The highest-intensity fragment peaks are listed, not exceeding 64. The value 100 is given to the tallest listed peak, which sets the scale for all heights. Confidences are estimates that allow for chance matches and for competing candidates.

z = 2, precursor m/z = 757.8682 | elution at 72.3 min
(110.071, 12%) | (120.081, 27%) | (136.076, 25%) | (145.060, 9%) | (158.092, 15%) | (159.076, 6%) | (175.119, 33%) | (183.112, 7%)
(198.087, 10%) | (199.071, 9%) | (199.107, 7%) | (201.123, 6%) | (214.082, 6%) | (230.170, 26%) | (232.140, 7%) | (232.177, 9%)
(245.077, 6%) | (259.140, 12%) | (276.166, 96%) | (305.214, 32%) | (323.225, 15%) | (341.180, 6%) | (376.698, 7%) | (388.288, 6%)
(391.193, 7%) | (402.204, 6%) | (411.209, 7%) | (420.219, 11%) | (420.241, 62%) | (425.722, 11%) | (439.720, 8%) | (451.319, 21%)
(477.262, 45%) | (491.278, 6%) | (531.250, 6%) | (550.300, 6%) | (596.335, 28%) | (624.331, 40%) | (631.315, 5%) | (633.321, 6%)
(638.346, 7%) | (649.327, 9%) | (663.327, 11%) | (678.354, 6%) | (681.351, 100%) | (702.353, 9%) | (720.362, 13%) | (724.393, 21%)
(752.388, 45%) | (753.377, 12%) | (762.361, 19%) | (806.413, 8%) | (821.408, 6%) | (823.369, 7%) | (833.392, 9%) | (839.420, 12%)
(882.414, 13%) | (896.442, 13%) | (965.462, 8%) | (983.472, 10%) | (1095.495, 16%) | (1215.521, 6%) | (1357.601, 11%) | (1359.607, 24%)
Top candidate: (+304.21)-DAFDEIEDTR, probability 99%
Modified residues: a TMTpro tag on the N-terminus; Formula: C58[13C]7H100N14[15N]2O25; Monoisotopic mass: 1513.7221 Da; Share of listed intensity explained: 34%; From protein: Beta-gamma crystallin domain containing 3 (Crybg3, A0A338P6N4); Neutral mass: 1513.722 Da; Order not fixed by the main ion series: I6-E7
Peak identities:
276.166 → y2
420.241 → b1
175.119 → y1
305.214 → cleaved tag
120.081 → imm(F)
762.361 → y6
1095.495 → y9
158.092 → y1-NH3
882.414 → b5
259.140 → y2-NH3
753.377 → b4
391.193 → y3
638.346 → b3
633.321 → y5
491.278 → b2

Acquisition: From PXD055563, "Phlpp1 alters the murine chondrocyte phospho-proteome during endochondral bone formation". organism=Mus musculus. Recorded for this sample: material: chondrocytes; extract: total protein (unenriched); fraction: 03. The peptides come from proteins digested with trypsin. Run on Orbitrap Fusion Lumos.